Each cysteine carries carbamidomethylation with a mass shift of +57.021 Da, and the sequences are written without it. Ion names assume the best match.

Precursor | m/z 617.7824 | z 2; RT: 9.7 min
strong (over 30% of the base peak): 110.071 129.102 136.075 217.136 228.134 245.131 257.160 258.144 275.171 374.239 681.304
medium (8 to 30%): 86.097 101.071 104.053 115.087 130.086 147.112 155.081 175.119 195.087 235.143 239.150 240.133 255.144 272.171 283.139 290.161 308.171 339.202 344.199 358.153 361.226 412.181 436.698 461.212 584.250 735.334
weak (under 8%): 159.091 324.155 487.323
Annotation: 358.153 y3 | 584.250 y5 | 681.304 y6 | 240.133 b3 | 115.087 a2 | 101.071 Q immonium | 104.053 M immonium | 110.071 H immonium
Hits:
  AAPGQEPPEHMA (favoured, 70%)

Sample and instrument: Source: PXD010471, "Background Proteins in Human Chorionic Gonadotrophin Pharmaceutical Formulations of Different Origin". organism=Homo sapiens. The protein sample was treated with trypsin for digestion. Instrument used: Q Exactive. Fragmentation used: HCD.